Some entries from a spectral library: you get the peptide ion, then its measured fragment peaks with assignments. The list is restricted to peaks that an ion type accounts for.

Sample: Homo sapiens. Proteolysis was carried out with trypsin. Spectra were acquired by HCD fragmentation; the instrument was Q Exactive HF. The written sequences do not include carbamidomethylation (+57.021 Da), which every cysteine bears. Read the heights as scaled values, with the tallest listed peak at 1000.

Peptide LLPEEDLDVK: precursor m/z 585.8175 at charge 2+
1. 129.102|626 [y1-H2O]
2. 130.086|389 [y1-NH3]
3. 147.113|698 [y1]
4. 199.181|773 [a2]
5. 246.181|821 [y2]
6. 472.732|1000 [y8^2+]
7. 699.283|601 [int. PEEDLD]
8. 718.361|248 [y6]
9. 847.403|292 [y7]
10. 944.456|655 [y8]
Certainty: near certain, 99%

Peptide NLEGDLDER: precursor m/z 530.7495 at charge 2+
1. 175.119|219 [y1]
2. 200.139|1000 [a2]
3. 211.108|109 [b2-NH3]
4. 228.134|229 [b2]
5. 304.161|663 [y2]
6. 357.177|78 [b3]
7. 419.189|71 [y3]
8. 647.299|53 [y5]
9. 704.321|511 [y6]
10. 815.353|151 [y7-H2O]
11. 833.363|720 [y7]
Certainty: near certain, 99%